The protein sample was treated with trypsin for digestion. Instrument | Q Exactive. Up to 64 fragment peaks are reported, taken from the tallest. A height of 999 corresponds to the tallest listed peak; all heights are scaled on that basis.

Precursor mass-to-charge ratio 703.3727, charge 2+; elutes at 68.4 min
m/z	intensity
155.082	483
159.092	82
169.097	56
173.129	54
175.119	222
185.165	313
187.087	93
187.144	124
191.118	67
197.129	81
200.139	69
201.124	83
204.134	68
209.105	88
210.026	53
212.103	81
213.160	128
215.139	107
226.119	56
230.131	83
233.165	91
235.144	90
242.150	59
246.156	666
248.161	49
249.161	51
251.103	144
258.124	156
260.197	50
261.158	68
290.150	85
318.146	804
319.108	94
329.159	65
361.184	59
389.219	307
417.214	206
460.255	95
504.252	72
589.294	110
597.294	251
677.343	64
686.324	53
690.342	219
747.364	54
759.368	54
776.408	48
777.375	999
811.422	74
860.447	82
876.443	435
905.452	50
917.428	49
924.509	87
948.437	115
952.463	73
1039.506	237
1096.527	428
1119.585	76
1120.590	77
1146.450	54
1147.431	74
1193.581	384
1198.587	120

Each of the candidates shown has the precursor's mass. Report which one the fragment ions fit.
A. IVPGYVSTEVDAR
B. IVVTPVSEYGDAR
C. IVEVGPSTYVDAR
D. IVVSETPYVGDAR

A, IVPGYVSTEVDAR. Matched b and y ions: 13 for A, 6 for B, 7 for C and 8 for D.

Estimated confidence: very strong
Marked peaks: {"y7": 777.375, "int PGY": 318.146, "y2": 246.156, "int PG": 155.082, "y8": 876.443, "y10": 1096.527, "y11": 1193.581, "a2": 185.165, "y11++": 597.294, "y9": 1039.506, "y1": 175.119, "y6": 690.342, "int VPGY": 417.214, "b2": 213.160, "y5": 589.294, "y4": 460.255, "int VP": 197.129, "y3": 361.184, "y7-H2O": 759.368}